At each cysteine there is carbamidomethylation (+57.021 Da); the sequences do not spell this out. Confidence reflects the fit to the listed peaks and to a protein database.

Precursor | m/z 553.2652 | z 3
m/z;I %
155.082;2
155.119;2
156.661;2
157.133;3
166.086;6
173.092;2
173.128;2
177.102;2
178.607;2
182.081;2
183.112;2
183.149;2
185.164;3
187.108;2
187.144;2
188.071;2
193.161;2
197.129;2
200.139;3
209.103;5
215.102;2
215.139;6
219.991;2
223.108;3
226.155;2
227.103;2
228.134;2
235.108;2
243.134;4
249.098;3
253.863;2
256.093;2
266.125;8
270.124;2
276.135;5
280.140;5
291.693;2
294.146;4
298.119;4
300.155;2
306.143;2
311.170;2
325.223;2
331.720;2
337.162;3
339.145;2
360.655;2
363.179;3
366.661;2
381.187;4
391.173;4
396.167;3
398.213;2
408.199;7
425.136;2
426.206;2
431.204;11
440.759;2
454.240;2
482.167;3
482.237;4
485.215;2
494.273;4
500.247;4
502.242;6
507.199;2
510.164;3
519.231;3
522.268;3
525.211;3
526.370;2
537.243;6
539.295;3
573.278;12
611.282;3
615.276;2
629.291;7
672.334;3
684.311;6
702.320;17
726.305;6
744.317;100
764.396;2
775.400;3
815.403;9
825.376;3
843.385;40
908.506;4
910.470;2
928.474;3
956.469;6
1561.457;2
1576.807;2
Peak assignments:
166.086: y1 +F
294.146: y2 +Q
431.204: y3 +H
502.242: y4 +A
573.278: y5 +A
702.320: y6 +E
815.403: y7 +L
500.247: b4
629.291: b5 +E
744.317: b6 +D
843.385: b7 +V
956.469: b8 +L
276.135: y2-H2O
485.215: y4-NH3
684.311: y6-H2O
482.237: b4-H2O
611.282: b5-H2O
306.143: b5-H2O++
726.305: b6-H2O
825.376: b7-H2O
928.474: a8
187.108: int. DV-CO
209.103: int. AH
215.102: int. DV
215.139: int. LE-CO
243.134: int. LE
266.125: int. HQ
280.140: int. AAH
337.162: int. AHQ
408.199: int. AAHQ
Peptide: ERDVEDVLEAAHQF (confident, 99%)
Modifications: none
Chemical formula: C71H108N20O26
Calculated monoisotopic mass: 1656.7744 Da
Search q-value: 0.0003
Protein's organism: Caenorhabditis elegans
Precursor neutral mass: 1656.774 Da
Order not shown by the fragments: E1-V4

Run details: Sample from Caenorhabditis elegans. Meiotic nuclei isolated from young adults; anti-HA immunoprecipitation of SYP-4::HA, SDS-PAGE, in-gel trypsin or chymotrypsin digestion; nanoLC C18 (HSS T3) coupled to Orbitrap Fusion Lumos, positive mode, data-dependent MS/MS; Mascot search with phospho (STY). Sample details: strain: syp-4::ha(ie29); gfp::cosa-1(meIs8); genotype: HA-tagged SYP-4, GFP-tagged COSA-1; material: meiotic nuclei from germline; time: young adult (48 hours after L1); medium: peptone-enriched nematode growth medium with E. coli OP50; treatment: bait: anti-HA antibody (SYP-4::HA); extract: anti-HA immunoprecipitation, in-gel digestion. The protease here was chymotrypsin.